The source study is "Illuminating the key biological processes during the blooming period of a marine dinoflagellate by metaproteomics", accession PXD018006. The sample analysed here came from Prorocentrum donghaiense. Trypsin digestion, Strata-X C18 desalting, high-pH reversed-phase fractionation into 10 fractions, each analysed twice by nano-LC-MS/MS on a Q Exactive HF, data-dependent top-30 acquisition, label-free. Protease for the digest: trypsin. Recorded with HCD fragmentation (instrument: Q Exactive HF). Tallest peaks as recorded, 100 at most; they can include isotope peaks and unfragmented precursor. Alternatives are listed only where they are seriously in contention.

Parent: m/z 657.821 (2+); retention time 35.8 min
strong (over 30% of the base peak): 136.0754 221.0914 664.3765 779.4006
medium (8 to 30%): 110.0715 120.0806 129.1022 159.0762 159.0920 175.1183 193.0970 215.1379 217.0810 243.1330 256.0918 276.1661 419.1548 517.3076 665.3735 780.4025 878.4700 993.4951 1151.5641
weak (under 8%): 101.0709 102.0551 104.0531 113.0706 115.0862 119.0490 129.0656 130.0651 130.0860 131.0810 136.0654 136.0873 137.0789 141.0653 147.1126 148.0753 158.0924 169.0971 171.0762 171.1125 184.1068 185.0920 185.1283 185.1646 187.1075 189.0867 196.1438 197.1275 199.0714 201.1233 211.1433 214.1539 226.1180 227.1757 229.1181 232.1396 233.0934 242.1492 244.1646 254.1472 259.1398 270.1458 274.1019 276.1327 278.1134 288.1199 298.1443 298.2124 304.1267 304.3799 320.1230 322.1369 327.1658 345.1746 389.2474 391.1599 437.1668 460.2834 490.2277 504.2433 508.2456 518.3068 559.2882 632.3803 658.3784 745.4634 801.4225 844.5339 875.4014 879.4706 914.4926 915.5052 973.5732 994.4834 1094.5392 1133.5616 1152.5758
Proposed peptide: YGTDVDFGALTR (confidence 0.99)
Mods: none; Elemental formula: C58H87N15O20; Calculated mass: 1313.6252 Da; Share of listed intensity explained: 73%; Source protein: Malate dehydrogenase (quinone) (PCOR1329_LOCUS59276, A0ABN9VLV4)
Peak annotations:
  175.1183 y1
  276.1661 y2
  389.2474 y3
  460.2834 y4
  517.3076 y5
  664.3765 y6
  779.4006 y7
  878.4700 y8
  993.4951 y9
  1094.5392 y10
  1151.5641 y11
  221.0914 b2
  322.1369 b3
  437.1668 b4
  158.0924 y1-NH3
  259.1398 y2-NH3
  1133.5616 y11-H2O
  304.1267 b3-H2O
  419.1548 b4-H2O
  193.0970 a2
  101.0709 int(GA-CO)
  129.0656 int(GA)
  131.0810 int(GT-CO)
  141.0653 int(GT-H2O)
  159.0762 int(GT)
  185.1283 int(AL)
  189.0867 int(TD-CO)
  197.1275 int(LT-H2O)
  199.0714 int(TD-H2O)
  215.1379 int(LT)
  217.0810 int(TD)
  242.1492 int(GAL)
  256.0918 int(GTD-H2O)
  274.1019 int(GTD)
  276.1327 int(FGA)
  320.1230 int(DFG)
  391.1599 int(DFGA)
  120.0806 imm. F
  136.0754 imm. Y
  137.0789 imm. Y isotope
  518.3068 y5 isotope
  780.4025 y7 isotope
  879.4706 y8 isotope
  1152.5758 y11 isotope